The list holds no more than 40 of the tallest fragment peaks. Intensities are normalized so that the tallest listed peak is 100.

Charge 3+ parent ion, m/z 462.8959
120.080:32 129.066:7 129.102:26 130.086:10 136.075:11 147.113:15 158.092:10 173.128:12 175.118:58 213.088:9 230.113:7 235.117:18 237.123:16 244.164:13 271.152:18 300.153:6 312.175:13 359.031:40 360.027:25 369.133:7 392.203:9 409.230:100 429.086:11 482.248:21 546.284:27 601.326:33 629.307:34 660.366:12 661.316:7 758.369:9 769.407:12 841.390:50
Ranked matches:
1. GGRPGGFPDHPHR (confident)
Error: -3.1 ppm
Intensity explained: 61%
Cleavages seen: 8 of 12
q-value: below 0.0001
Annotated peaks: y1 175.118; y2 312.175; y3 409.230; y4 546.284; y5 661.316; y6 758.369; b3 271.152; b6 482.248; b7 629.307; b9 841.390; y1-NH3 158.092; y3-NH3 392.203; int. PD 213.088; int. HP 235.117; F immonium 120.080

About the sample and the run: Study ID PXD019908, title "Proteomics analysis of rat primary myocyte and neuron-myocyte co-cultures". The sample material stems from Rattus norvegicus. The peptides come from proteins digested with trypsin. Which instrument? Q Exactive.